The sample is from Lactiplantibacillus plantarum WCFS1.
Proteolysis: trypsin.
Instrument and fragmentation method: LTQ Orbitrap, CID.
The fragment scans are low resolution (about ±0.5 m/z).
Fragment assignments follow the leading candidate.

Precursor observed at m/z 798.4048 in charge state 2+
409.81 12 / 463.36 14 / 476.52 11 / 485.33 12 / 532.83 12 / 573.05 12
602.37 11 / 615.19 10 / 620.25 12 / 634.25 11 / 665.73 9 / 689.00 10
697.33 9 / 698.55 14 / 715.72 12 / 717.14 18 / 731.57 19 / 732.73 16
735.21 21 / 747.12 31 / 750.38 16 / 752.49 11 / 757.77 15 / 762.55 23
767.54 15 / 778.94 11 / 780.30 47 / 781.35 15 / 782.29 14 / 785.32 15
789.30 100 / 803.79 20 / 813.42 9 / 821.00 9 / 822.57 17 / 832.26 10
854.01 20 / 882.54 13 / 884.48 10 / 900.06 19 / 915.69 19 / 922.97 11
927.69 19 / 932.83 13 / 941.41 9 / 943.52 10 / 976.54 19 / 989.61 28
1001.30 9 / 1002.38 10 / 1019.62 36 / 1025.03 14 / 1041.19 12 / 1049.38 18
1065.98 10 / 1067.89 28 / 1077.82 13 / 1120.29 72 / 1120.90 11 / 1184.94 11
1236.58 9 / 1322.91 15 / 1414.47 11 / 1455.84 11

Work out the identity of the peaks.
747.12: y6 | 1019.62: y9 | 1120.29: y10 | 735.21: b7 | 1049.38: b10 | 717.14: b7-H2O | 832.26: b8-NH3 | 634.25: y5 or b6 | 789.30: prec-H2O²⁺

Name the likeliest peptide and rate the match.
MTGWTGTNLSWTLK (high, 98%)

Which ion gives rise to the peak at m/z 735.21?
That peak, m/z 735.21, is b7: the first 7 residues (MTGWTGT), charge 1+.

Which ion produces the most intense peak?
What appears at m/z 789.30 is prec-H2O²⁺, namely the whole peptide after loss of water.